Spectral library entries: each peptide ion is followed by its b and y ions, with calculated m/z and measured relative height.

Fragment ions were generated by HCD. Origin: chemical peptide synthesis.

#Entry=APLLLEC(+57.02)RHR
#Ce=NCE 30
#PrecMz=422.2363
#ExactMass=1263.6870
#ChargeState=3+
|| peak_mz || relative abundance || Annotation ||
|| 169.10 || 80 || b2 ||
|| 175.12 || 210 || y1 ||
|| 282.18 || 20 || b3 ||
|| 312.18 || 50 || y2 ||
|| 314.66 || 150 || y4(2+) ||
|| 435.72 || 190 || y6(2+) ||
|| 492.26 || 739 || y7(2+) ||
|| 548.81 || 999 || y8(2+) ||
|| 597.33 || 260 || y9(2+) ||
END

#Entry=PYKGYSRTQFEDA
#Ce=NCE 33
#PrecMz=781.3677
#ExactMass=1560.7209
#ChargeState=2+
|| peak_mz || relative abundance || Annotation ||
|| 205.08 || 80 || y2 ||
|| 261.12 || 280 || b2 ||
|| 389.22 || 100 || b3 ||
|| 446.24 || 60 || b4 ||
|| 481.19 || 30 || y4 ||
|| 541.27 || 70 || b9(2+) ||
|| 609.30 || 20 || b5 ||
|| 614.81 || 80 || b10(2+) ||
|| 651.31 || 380 || y11(2+) ||
|| 679.33 || 130 || b11(2+) ||
|| 732.84 || 130 || y12(2+) ||
|| 736.84 || 180 || b12(2+) ||
|| 852.44 || 30 || b7 ||
|| 866.40 || 40 || y7 ||
|| 953.43 || 200 || y8 ||
|| 1081.54 || 60 || b9 ||
|| 1116.50 || 150 || y9 ||
|| 1173.52 || 999 || y10 ||
|| 1228.61 || 30 || b10 ||
|| 1301.61 || 490 || y11 ||
|| 1357.65 || 20 || b11 ||
|| 1464.68 || 110 || y12 ||
END

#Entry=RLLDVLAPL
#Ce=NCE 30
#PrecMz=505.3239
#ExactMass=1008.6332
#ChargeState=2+
|| peak_mz || relative abundance || Annotation ||
|| 229.15 || 999 || y2 ||
|| 300.19 || 50 || y3 ||
|| 355.73 || 10 || b6(2+) ||
|| 498.30 || 60 || b4 ||
|| 597.37 || 90 || b5 ||
|| 710.46 || 180 || b6 ||
|| 781.49 || 839 || b7 ||
END